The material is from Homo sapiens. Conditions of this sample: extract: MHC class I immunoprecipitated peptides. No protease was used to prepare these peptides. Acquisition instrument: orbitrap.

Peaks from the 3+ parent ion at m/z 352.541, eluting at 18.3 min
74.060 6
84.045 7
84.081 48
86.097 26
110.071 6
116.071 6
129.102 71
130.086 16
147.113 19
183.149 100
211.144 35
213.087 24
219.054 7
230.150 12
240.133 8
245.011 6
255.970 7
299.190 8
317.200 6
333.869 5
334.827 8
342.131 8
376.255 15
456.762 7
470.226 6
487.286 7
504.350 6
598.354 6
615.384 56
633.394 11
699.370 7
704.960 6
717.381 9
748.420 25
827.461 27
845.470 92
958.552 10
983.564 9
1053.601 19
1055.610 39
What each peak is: 74.060 = y1++, 84.045 = imm E-H2O, 84.081 = imm K-NH3, 86.097 = imm L/I, 129.102 = y1-H2O+, 130.086 = y1-NH3+, 147.113 = y1+, 183.149 = a2+, 211.144 = b2+, 213.087 = internal PD, 230.150 = internal KT, 317.200 = y5++, 342.131 = internal PDE, 376.255 = y3+, 470.226 = internal PDEK, 487.286 = internal EKTK, 504.350 = y4+, 615.384 = y5-H2O+, 633.394 = y5+, 699.370 = internal PDEKTK, 748.420 = y6+, 827.461 = y7-H2O+, 845.470 = y7+, 958.552 = y8+, 1055.610 = precursor+
Putative peptide: PLPDEKTKK, probability 0.99
Theoretical neutral mass: 1054.6023 Da
Bonds covered: 7 of 8
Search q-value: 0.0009
Protein: 26S proteasome regulatory subunit 4 (PSMC1, P62191)
Position in protein: 354-362
Protein's organism: Homo sapiens
Neutral mass: 1054.601 Da
Residues whose order the peaks leave open: T7-K8